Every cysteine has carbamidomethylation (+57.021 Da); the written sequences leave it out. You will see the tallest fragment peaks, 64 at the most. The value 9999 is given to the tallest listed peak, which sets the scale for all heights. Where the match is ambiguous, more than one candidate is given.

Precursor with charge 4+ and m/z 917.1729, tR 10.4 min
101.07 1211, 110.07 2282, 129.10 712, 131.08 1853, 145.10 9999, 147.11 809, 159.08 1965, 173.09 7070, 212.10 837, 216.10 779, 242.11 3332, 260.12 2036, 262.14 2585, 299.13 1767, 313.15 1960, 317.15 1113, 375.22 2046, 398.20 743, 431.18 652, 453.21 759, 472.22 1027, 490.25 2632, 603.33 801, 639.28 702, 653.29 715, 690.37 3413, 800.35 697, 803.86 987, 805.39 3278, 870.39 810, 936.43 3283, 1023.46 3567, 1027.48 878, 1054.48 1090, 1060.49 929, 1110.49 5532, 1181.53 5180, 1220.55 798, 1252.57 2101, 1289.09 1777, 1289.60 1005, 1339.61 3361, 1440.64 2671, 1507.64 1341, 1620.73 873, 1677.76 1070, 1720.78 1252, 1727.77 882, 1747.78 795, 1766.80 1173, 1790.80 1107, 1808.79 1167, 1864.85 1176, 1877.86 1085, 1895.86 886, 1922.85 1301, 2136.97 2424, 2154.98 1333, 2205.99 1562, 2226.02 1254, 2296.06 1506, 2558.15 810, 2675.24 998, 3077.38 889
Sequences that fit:
* TASAGTVSDAEVHSISNSSHSSITSAASSMDSLDIDK [99%]
PTMs: none | Calculated mass: 3664.6646 Da | Precursor error: -0.6 ppm | Explained intensity: 69% | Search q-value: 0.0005 | Residues whose order the peaks leave open: T1-A2, A4-V12, S14-S19, H20-I23
Fragment matches:
mz,ion
110.07,H immonium
129.10,y(1)-H2O
131.08,int. AS-CO
145.10,a(2)
147.11,y(1)
159.08,int. AS
173.09,b(2)
216.10,int. SAG
242.11,b(3)-H2O
260.12,b(3)
262.14,y(2)
313.15,b(4)-H2O
317.15,int. SAGT
375.22,y(3)
431.18,int. DSLD
453.21,int. EVHS
490.25,y(4)
603.33,y(5)
690.37,y(6)
805.39,y(7)
936.43,y(8)
1023.46,y(9)
1110.49,y(10)
1181.53,y(11)
1220.55,y(24)++
1252.57,y(12)
1289.09,y(25)++
1339.61,y(13)
1440.64,y(14)
1864.85,y(18)
2226.02,b(23)

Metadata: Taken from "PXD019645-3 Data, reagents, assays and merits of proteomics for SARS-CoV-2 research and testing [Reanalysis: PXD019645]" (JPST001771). Sample details: material: cells. The digesting enzyme was trypsin. Measurements were performed with Orbitrap Fusion Lumos as the instrument.